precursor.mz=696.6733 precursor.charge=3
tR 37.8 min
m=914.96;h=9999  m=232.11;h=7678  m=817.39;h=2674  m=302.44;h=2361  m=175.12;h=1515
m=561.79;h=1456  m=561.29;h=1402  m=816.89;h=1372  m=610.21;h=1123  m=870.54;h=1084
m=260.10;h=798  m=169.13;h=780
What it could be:
  C[Carbamidomethyl]VPVC[Carbamidomethyl]GVPREPFEEKQ[Deamidated]R (prob. 80%)
Assignments: 175.12: y1, 232.11: a2, 260.10: b2, 561.29: y4, 816.89: y13++, 817.39: y13++ isotope, 914.96: y15++

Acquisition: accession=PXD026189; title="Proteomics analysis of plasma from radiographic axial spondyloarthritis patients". The sample derives from Homo sapiens. Sample details: material: depleted plasma; treatment: adalimumab; clinical group: axial spondyloarthritis, non-responder. The proteins underwent trypsin digestion. The experiment used Q Exactive HF as its mass spectrometer.